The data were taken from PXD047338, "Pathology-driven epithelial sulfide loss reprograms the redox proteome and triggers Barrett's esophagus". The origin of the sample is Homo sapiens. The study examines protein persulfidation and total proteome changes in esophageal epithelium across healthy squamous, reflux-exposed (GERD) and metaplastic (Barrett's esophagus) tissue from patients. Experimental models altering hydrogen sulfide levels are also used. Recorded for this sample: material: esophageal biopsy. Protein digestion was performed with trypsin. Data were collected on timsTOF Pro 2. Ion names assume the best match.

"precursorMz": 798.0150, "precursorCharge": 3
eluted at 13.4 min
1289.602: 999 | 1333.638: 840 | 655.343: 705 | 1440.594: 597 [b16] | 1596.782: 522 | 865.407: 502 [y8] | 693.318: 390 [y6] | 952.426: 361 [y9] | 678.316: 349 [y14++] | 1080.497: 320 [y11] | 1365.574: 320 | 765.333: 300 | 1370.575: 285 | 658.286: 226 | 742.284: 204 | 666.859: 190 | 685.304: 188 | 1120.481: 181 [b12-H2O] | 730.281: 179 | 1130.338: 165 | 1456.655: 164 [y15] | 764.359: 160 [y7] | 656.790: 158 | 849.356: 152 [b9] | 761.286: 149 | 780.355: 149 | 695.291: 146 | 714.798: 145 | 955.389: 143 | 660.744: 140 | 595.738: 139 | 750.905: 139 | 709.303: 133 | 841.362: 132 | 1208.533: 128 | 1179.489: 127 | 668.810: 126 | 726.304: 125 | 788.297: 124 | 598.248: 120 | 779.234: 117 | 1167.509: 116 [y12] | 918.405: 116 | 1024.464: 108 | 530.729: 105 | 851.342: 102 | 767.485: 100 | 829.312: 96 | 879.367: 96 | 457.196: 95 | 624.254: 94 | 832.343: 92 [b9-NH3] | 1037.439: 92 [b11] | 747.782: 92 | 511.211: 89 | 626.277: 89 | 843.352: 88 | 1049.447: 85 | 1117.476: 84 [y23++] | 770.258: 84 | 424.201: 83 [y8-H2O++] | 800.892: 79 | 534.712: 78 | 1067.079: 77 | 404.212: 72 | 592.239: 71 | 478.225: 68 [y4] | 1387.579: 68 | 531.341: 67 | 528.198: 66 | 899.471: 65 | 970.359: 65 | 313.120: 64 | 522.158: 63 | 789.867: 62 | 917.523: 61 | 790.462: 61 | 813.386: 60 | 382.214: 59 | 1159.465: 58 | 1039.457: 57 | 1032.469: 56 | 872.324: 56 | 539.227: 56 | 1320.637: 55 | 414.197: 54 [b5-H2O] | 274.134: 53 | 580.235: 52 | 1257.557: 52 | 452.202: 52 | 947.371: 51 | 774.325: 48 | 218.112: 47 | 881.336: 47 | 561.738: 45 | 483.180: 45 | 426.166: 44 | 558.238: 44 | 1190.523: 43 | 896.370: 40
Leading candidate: ASTATNSESSTTSSGASTATNSESR
Confidence in the match: very likely
Monoisotopic mass: 2391.0270 Da; Intensity explained: 25%; Cleavages seen: 11 of 24; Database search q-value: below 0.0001; Protein: Mucin-21 (MUC21, Q5SSG8); Position in protein: 192-216; Stretches of unproven order: A1-S2, T3-S9, T12-S13, G15-A16, T20-N21, S22-R25